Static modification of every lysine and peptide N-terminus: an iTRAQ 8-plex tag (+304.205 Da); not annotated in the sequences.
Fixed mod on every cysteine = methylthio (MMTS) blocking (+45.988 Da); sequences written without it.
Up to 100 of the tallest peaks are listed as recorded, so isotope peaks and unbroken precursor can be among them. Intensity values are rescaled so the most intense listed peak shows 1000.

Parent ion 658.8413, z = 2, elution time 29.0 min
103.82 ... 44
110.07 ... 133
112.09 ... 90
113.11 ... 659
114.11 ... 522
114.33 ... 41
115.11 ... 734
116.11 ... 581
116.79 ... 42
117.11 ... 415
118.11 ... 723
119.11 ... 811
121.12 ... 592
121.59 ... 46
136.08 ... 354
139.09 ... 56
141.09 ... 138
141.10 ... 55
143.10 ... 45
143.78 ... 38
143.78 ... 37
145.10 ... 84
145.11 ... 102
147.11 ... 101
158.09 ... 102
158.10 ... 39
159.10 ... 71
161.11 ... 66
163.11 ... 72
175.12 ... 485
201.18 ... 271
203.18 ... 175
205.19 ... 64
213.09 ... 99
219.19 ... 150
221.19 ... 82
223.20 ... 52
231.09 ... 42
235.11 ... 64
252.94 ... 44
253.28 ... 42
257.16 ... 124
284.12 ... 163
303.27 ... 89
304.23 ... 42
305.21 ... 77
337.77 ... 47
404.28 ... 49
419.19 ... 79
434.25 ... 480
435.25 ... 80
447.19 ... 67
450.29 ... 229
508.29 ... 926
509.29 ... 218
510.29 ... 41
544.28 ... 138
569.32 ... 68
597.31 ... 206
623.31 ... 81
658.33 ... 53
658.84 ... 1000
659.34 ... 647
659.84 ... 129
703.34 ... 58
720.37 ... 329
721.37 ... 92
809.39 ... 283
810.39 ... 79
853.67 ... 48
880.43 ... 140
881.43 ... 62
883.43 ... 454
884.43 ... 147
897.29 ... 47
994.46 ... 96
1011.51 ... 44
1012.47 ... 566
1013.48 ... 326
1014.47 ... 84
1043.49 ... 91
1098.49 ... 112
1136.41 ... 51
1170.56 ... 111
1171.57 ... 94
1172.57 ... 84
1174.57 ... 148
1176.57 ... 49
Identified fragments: 112.09 [Imm-R-NH3]; 113.11 [reporter]; 114.11 [reporter]; 115.11 [reporter]; 116.11 [reporter]; 117.11 [reporter]; 118.11 [reporter]; 119.11 [reporter]; 121.12 [reporter]; 136.08 [Imm-Y]; 158.09 [y1-NH3]; 175.12 [y1]; 213.09 [internal PD]; 235.11 [internal AY]; 257.16 [y2-NH3]; 284.12 [internal PDA]; 434.25 [b1]; 435.25 [b1 isotope]; 447.19 [internal YPDA]; 508.29 [y4]; 509.29 [y4 isotope]; 510.29 [y4 2nd isotope]; 569.32 [a2]; 597.31 [b2]; 623.31 [y5]; 658.84 [p++]; 659.34 [p++ isotope]; 659.84 [p++ 2nd isotope]; 703.34 [y6-NH3]; 720.37 [y6]; 721.37 [y6 isotope]; 809.39 [b4]; 810.39 [b4 isotope]; 880.43 [b5]; 881.43 [b5 isotope]; 883.43 [y7]; 884.43 [y7 isotope]; 1043.49 [b6]
First choice: EYPDAYVR
Conf.: 99%
Elemental formula: C53[13C]7H89N14[15N]O18; Precursor mass error: -2.6 ppm; Bond coverage: 7 of 7; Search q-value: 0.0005; Precursor neutral mass: 1315.668 Da

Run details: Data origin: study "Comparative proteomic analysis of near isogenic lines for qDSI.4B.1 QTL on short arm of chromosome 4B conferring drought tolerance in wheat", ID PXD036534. The sample was obtained from Triticum aestivum. Flag leaf protein extracted in SDS buffer, chloroform/methanol precipitated, trypsin digested, reduced/alkylated (TCEP/MMTS), iTRAQ 8-plex labelled and pooled; high-pH C18 fractionation into 12 fractions; nanoLC C18 on Q Exactive HF, data-dependent MS/MS. Experimental condition: strain: near-isogenic line pair qDSI.4B.1-8; material: flag leaf; time: 7 days after anthesis; fraction: 8. Digestion enzyme: trypsin. The instrument in this experiment was Q Exactive HF.